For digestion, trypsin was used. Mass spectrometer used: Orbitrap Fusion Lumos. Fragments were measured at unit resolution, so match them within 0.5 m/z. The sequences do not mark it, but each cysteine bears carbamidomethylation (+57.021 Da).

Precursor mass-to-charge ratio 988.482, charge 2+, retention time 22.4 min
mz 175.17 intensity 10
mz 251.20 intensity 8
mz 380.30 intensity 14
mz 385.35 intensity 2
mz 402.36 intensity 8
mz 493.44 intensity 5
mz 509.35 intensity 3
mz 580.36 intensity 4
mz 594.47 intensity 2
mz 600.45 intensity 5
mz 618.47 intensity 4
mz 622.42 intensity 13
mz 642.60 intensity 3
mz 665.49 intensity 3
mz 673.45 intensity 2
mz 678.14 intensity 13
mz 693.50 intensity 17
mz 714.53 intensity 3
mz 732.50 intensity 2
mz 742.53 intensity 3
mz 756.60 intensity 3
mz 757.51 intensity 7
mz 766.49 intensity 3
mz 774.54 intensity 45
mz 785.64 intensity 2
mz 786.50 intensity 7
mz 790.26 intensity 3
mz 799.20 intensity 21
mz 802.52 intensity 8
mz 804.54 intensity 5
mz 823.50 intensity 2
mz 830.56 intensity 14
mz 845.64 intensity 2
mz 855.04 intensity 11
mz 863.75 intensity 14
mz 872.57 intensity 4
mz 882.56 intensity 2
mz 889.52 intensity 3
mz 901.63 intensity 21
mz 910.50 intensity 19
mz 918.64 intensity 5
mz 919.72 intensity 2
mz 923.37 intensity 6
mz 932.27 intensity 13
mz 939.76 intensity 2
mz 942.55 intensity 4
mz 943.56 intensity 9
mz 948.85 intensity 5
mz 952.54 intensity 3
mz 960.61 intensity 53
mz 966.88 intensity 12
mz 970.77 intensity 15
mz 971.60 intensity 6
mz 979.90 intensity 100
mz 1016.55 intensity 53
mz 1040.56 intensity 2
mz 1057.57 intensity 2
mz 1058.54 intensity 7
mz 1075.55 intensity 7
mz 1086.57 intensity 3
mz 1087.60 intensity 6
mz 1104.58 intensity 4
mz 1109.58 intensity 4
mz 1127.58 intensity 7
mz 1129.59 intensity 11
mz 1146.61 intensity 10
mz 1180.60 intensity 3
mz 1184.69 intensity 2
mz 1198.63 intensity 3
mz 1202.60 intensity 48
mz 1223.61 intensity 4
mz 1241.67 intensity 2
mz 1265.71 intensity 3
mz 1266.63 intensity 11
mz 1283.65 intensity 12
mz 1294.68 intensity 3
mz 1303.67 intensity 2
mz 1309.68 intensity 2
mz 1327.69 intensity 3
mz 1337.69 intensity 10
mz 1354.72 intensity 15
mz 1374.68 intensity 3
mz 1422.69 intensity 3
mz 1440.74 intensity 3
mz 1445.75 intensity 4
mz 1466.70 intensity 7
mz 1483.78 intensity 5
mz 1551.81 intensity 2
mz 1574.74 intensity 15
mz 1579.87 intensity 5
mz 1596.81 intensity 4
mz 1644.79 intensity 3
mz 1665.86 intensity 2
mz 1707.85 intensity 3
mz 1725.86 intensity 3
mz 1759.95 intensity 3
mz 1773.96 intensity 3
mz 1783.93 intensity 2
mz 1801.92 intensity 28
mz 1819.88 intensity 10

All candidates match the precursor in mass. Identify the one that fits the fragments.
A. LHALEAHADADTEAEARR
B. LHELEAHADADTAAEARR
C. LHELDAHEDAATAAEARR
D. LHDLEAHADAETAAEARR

B fits best. b and y ions that find a matching peak: 13 for A, 35 for B, 24 for C and 17 for D.

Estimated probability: 99%
Interpreted peaks: 175.17 -> y1 | 251.20 -> b2 | 380.30 -> b3 | 385.35 -> y3-NH3 | 402.36 -> y3 | 493.44 -> b4 | 594.47 -> a5 | 622.42 -> b5 | 642.60 -> y12++ | 665.49 -> a6 | 673.45 -> y6 | 678.14 -> y13++ | 693.50 -> b6 | 742.53 -> y14++ | 756.60 -> y7-H2O | 757.51 -> y7-NH3 | 774.54 -> y7 | 799.20 -> y15++ | 802.52 -> a7 | 830.56 -> b7 | 863.75 -> y16++ | 872.57 -> y8-NH3 | 889.52 -> y8 | 901.63 -> b8 | 932.27 -> y17++ | 942.55 -> y9-H2O | 943.56 -> y9-NH3 | 960.61 -> y9 | 979.90 -> precursor-H2O++ | 1016.55 -> b9 | 1057.57 -> y10-H2O | 1058.54 -> y10-NH3 | 1075.55 -> y10 | 1087.60 -> b10 | 1129.59 -> y11-NH3 | 1146.61 -> y11 | 1184.69 -> b11-H2O | 1202.60 -> b11 | 1265.71 -> y12-H2O | 1266.63 -> y12-NH3 | 1283.65 -> y12 | 1303.67 -> b12 | 1337.69 -> y13-NH3 | 1354.72 -> y13 | 1374.68 -> b13 | 1445.75 -> b14 | 1466.70 -> y14-NH3 | 1483.78 -> y14 | 1574.74 -> b15 | 1579.87 -> y15-NH3 | 1596.81 -> y15 | 1707.85 -> y16-H2O | 1725.86 -> y16 | 1773.96 -> a17 | 1783.93 -> b17-H2O | 1801.92 -> b17